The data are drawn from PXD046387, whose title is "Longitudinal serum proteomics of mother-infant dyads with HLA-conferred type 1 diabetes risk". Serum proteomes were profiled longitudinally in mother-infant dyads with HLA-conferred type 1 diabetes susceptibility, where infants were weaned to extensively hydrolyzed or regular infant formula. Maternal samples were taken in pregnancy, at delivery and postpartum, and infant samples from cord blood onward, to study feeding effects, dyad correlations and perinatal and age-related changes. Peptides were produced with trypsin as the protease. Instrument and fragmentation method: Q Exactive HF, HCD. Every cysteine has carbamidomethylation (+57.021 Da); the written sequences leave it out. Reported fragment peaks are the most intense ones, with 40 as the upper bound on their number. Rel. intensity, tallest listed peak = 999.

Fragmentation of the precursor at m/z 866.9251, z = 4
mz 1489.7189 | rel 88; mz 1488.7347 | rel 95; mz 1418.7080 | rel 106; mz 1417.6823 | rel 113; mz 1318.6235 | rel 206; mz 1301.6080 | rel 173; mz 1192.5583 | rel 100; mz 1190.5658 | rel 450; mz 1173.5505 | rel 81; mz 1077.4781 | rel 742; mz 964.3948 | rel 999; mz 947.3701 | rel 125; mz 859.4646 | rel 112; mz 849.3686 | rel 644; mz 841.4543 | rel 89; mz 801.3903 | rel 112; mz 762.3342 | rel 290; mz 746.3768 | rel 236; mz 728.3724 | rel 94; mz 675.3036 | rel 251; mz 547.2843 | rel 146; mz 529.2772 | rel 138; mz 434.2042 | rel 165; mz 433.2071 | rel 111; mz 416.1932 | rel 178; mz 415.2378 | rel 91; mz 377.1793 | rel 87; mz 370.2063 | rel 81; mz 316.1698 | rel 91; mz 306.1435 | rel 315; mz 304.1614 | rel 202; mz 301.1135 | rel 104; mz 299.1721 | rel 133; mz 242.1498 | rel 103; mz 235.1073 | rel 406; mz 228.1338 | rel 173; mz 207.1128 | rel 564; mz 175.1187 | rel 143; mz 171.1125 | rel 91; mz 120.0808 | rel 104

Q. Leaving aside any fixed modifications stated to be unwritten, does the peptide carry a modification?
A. Modifications to report: none.

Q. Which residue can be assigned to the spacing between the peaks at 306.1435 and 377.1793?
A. The gap is 71.0358, which matches alanine (A), residue mass 71.0371.

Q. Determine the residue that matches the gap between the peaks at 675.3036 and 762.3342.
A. The two peaks differ by 87.0306; this matches serine (S), residue mass 87.0320.

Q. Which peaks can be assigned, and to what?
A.
175.12: y1 +R
304.16: y2 +E
433.21: y3 +E
675.30: y5 +NQ
762.33: y6 +S
849.37: y7 +S
964.39: y8 +D
1077.48: y9 +L
1190.57: y10 +L
1318.62: y11 +Q
1417.68: y12 +V
1488.73: y13 +A
235.11: b2 +SF
306.14: b3 +A
377.18: b4 +A
434.20: b5 +G
547.28: b6 +I
746.38: b8 +QA
859.46: b9 +L
947.37: y8-NH3
1173.55: y10-NH3
1301.61: y11-NH3
801.39: y14-H2O++
416.19: b5-H2O
529.28: b6-H2O
728.37: b8-H2O
841.45: b9-H2O
207.11: a2
171.11: int GI
228.13: int NI
242.15: int IQ
299.17: int GIQ
301.11: int NDA
316.17: int AML
370.21: int AGIQ
415.24: int LMAV
120.08: immonium F

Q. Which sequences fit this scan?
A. SFAAGIQALGGTNINDAMLMAVQLLDSSNQEER
How sure: very strong

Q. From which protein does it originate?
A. Inter-alpha-trypsin inhibitor heavy chain H4 (ITIH4, Q14624), residues 339 to 371.

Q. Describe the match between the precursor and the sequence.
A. Theoretical m/z 866.9251; mass error 0.0 ppm.